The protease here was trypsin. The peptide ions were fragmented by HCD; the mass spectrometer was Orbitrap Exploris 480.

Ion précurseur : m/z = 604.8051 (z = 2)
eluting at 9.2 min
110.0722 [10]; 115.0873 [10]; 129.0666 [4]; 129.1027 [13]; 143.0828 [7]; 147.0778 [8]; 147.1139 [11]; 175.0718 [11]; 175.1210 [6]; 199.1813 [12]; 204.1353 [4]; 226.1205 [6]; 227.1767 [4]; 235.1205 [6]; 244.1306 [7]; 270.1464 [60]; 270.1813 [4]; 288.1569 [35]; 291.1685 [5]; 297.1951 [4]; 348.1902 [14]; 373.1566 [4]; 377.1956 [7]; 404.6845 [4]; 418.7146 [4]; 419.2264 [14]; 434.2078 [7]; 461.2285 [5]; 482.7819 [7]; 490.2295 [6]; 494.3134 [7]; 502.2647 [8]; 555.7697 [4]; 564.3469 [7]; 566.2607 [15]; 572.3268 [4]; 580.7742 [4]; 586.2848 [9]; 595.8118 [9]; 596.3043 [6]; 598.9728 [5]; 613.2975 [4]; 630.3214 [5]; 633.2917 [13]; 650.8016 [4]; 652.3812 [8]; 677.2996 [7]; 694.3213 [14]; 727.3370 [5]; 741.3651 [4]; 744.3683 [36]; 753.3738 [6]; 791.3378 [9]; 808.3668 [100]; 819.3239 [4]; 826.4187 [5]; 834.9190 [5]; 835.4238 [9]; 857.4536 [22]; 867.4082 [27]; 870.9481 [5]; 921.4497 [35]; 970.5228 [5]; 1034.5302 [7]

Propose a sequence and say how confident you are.
SSLINQM[Oxidation]AGGSK - 99%

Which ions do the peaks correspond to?
m/z 147.11: y1
m/z 291.17: y3
m/z 348.19: y4
m/z 419.23: y5
m/z 566.26: y6
m/z 694.32: y7
m/z 808.37: y8
m/z 404.68: y8++
m/z 921.45: y9
m/z 461.23: y9++
m/z 1034.53: y10
m/z 175.07: b2
m/z 288.16: b3
m/z 129.10: y1-H2O
m/z 502.26: y6-CH4SO
m/z 630.32: y7-CH4SO
m/z 677.30: y7-NH3
m/z 744.37: y8-CH4SO
m/z 791.34: y8-NH3
m/z 857.45: y9-CH4SO
m/z 270.15: b3-H2O
m/z 147.08: a2
m/z 129.07: int(AG)
m/z 199.18: int(LI-CO)
m/z 227.18: int(LI)

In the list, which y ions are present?
y1, y3, y4, y5, y6, y7, y8, y9 and y10.